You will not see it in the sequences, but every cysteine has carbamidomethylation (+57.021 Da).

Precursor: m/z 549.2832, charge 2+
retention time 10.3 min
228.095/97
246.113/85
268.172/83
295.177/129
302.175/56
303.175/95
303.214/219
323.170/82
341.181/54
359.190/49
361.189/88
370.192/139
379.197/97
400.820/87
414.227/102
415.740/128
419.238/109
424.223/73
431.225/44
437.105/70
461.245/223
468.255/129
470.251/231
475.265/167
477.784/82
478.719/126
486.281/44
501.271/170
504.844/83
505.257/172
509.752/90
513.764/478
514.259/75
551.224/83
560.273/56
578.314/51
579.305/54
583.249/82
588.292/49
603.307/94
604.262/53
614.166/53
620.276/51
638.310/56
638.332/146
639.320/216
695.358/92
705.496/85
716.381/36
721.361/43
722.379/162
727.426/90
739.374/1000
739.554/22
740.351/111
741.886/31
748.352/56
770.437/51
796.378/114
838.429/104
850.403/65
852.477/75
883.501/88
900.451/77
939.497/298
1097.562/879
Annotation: 739.374 [y6]; 1097.562 [prec]; 513.764 [y9 2+]; 939.497 [y8]; 470.251 [y8 2+]; 461.245 [y8-H2O 2+]; 303.214 [y2]; 505.257 [y9-NH3 2+]; 475.265 [y4]; 638.332 [y5]; 370.192 [y6 2+]; 228.095 [b3-H2O]; 361.189 [y6-H2O 2+]; 341.181 [b4-H2O]; 359.190 [b4]; 721.361 [y6-H2O]
What it could be: {"ASSLTYGDKR": "high"}
PTMs: none
Calculated mass: 1096.5513 Da
Precursor error: +0.5 ppm
Share of listed intensity explained: 51%
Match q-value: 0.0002
From protein: Heme transporter BhuA (BruAb2_0235, Q579L1)
Neutral mass: 1096.552 Da

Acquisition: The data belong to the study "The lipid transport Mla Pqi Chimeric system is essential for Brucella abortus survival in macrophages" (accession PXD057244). Sample source (organism): Brucella abortus. Recorded for this sample: material: cell lysate; extract: Strep-tag affinity pull-down of MpcA (MagStrep XT beads). For digestion, trypsin was used. Run on timsTOF Pro.